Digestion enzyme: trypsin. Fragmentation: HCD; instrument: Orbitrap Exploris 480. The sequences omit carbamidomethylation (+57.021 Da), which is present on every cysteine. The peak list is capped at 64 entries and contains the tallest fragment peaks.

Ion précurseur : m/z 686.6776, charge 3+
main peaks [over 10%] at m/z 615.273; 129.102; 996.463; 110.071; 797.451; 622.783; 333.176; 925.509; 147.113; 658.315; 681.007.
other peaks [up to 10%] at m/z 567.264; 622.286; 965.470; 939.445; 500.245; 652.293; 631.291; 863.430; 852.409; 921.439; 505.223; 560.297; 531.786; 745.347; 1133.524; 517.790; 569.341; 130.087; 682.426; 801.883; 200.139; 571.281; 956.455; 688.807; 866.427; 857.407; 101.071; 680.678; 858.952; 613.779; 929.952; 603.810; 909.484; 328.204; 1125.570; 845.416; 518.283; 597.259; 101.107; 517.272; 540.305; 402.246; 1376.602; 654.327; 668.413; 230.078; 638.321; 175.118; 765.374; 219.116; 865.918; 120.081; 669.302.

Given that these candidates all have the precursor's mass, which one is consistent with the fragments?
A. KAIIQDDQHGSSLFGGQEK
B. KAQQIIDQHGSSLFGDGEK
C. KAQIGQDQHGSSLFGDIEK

(B)
Ion matches (b and y): 5 for A, 28 for B and 7 for C.

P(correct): 99%
Assignments:
- 147.113: y1
- 333.176: y3
- 505.223: y5
- 652.293: y6
- 765.374: y7
- 852.409: y8
- 939.445: y9
- 996.463: y10
- 1133.524: y11
- 567.264: y11²⁺
- 631.291: y12²⁺
- 1376.602: y13
- 688.807: y13²⁺
- 745.347: y14²⁺
- 801.883: y15²⁺
- 865.918: y16²⁺
- 929.952: y17²⁺
- 965.470: y18²⁺
- 200.139: b2
- 569.341: b5
- 682.426: b6
- 797.451: b7
- 925.509: b8
- 531.786: b9²⁺
- 560.297: b10²⁺
- 603.810: b11²⁺
- 863.430: b16²⁺
- 956.455: b18²⁺
- 129.102: y1-H2O
- 130.087: y1-NH3
- 921.439: y9-H2O
- 622.286: y12-H2O²⁺
- 622.783: y12-NH3²⁺
- 857.407: y16-NH3²⁺
- 638.321: b12-H2O²⁺
- 101.107: a1
- 680.678: prec-H2O³⁺
- 681.007: prec-NH3³⁺
- 230.078: internal-GDG
- 101.071: immonium Q
- 110.071: immonium H
- 120.081: immonium F
- 866.427: y16²⁺+i